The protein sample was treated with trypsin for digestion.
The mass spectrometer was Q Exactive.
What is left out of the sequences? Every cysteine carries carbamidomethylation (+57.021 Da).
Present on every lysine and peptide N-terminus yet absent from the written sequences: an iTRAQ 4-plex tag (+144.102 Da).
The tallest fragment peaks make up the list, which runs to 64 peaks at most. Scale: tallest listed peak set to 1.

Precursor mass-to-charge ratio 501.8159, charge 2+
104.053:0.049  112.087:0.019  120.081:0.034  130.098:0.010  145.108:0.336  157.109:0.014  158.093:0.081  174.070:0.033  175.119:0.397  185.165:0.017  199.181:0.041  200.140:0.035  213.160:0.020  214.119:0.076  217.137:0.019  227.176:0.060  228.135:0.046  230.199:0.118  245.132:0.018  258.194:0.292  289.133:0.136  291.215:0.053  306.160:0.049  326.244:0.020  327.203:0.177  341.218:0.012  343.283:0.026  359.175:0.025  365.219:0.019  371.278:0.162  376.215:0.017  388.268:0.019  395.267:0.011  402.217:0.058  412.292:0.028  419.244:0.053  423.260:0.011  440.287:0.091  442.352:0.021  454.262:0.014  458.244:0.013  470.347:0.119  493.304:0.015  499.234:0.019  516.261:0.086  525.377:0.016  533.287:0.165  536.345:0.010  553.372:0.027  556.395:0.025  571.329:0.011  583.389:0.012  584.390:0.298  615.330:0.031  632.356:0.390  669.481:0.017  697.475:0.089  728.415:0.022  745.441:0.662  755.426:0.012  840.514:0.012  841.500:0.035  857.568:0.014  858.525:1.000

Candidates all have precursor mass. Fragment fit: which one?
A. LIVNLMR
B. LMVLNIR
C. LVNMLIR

Option A. Number of matched b and y ions: 11 for A, 3 for B and 3 for C.

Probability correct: 99%
What each peak is:
mz,ion
104.05,imm M
112.09,imm R-NH3
145.11,intact tag
157.11,y1-H2O+
158.09,y1-NH3+
175.12,y1+
185.17,int. IV-CO
200.14,int. NL-CO
213.16,int. IV
214.12,int. VN
217.14,int. LM-CO
228.14,int. NL
230.20,a1+
245.13,int. LM
258.19,b1+
289.13,y2-NH3+
306.16,y2+
327.20,int. IVN
343.28,a2+
359.18,int. NLM
371.28,b2+
402.22,y3-NH3+
419.24,y3+
440.29,int. IVNL
442.35,a3+
458.24,int. VNLM
470.35,b3+
493.30,precursor-NH3++
516.26,y4-NH3+
533.29,y4+
556.40,a4+
584.39,b4+
615.33,y5-NH3+
632.36,y5+
669.48,a5+
697.48,b5+
728.42,y6-NH3+
745.44,y6+